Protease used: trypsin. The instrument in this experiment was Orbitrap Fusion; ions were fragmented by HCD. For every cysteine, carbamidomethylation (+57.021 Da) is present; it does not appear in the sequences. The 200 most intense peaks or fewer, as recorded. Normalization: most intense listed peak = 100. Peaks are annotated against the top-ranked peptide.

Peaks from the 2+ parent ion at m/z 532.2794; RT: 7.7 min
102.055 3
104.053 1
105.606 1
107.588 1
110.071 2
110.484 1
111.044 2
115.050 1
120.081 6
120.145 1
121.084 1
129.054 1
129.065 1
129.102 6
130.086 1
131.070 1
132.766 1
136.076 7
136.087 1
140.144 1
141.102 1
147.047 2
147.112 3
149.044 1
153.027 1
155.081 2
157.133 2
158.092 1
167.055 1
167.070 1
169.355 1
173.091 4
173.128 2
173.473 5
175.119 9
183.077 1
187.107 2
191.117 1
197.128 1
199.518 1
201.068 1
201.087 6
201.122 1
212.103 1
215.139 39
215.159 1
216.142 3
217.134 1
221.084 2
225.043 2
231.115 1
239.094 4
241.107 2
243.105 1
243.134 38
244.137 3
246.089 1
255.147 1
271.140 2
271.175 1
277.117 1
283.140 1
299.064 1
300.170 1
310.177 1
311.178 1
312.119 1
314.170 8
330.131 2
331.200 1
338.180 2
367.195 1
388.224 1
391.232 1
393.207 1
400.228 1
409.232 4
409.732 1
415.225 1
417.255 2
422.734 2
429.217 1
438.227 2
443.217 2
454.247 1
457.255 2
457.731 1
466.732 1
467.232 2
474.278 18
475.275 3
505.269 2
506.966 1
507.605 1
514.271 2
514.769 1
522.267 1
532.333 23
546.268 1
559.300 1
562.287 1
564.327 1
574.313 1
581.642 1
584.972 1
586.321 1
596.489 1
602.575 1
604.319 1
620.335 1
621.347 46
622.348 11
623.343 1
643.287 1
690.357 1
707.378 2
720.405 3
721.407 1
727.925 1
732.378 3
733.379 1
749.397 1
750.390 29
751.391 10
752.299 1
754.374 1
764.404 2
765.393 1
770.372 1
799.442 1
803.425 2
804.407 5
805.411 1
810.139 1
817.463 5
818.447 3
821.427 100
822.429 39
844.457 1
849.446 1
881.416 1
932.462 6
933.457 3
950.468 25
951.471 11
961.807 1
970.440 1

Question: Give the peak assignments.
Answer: 175.119 y1 +R, 417.255 y2 +K[+114.0429], 474.278 y3 +G, 621.347 y4 +F, 750.390 y5 +E, 821.427 y6 +A, 950.468 y7 +E, 243.134 b2 +LE, 314.170 b3 +A, 443.217 b4 +E, 158.092 y1-NH3, 400.228 y2-NH3, 457.255 y3-NH3, 604.319 y4-NH3, 732.378 y5-H2O, 804.407 y6-NH3, 932.462 y7-H2O, 466.732 y7-H2O^2+, 215.139 a2, 173.091 int. EA-CO, 183.077 int. EA-H2O, 201.087 int. EA, 277.117 int. EF, 312.119 int. EAE-H2O, 330.131 int. EAE, 102.055 immonium E, 120.081 immonium F, 121.084 immonium F isotope, 216.142 a2 isotope, 244.137 b2 isotope, 622.348 y4 isotope, 733.379 y5-H2O isotope, 751.391 y5 isotope, 805.411 y6-NH3 isotope, 822.429 y6 isotope, 933.457 y7-H2O isotope, 951.471 y7 isotope

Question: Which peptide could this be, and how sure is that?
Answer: LEAEFGK[+114.0429]R
How sure: 99%

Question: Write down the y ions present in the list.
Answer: y1, y2, y3, y4, y5, y6 and y7.

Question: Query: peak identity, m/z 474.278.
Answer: m/z 474.278 is labelled y3, which refers to the last 3 residues (GKR), charge 1+.

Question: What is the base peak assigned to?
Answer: For m/z 821.427, the assignment is y6: the last 6 residues (AEFGKR), charge 1+.